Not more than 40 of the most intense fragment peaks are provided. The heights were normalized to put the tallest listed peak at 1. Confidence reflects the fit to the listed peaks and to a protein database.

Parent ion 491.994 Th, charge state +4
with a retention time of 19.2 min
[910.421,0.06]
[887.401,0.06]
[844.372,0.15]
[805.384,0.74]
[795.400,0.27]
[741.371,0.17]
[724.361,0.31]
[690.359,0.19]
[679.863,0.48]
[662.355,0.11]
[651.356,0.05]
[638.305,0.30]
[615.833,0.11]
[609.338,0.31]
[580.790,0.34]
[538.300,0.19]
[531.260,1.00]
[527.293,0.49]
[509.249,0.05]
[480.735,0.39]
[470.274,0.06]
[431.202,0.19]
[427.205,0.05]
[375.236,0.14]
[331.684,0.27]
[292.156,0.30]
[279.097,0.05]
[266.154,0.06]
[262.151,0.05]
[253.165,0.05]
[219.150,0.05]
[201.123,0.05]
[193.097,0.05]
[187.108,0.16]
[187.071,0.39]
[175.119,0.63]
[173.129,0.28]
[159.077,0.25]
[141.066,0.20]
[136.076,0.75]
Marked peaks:
y1+ +R: 175.12
y3+ +HD: 427.21
y4++ +R: 292.16
y6++ +YD: 431.20
y7++ +V: 480.74
y8++ +T: 531.26
y9++ +V: 580.79
y10++ +D: 638.31
b4+: 470.27
b5+ +G: 527.29
b6+ +Y: 690.36
b7+ +D: 805.38
y6-NH3+: 844.37
b2-NH3+: 253.17
internal VT-CO: 173.13
internal VT: 201.12
internal YD: 279.10
imm Y: 136.08
Likeliest peptide: LREAGYDVTVYDRHDR (confidence 99%)
Mods: none; Chemical formula: C84H129N27O28; Share of listed intensity explained: 61%; Cleavages seen: 10 of 15; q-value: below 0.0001; Protein match: Glutamate synthase (NADPH) small chain GltD (gltD, A0A0H3CCY2); Residues: 166-181; Species: Caulobacter vibrioides; Precursor neutral mass: 1963.947 Da; Residues the ladder does not order: L1-A4, Y11-D12, H14-D15
Probably mixed in: ADADAYLSR (2+), giving b2+ 187.07, y2+ 262.15, y3+ 375.24, y4+ 538.30, y5+ 609.34, y6+ 724.36, y7+ 795.40, y8+ 910.42

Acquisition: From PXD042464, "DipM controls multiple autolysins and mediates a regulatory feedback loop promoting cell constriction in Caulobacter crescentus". In terms of species, the sample is from Caulobacter vibrioides. Cleavage enzyme: trypsin. Peptides were fragmented with HCD and the spectra were recorded on Q Exactive Plus.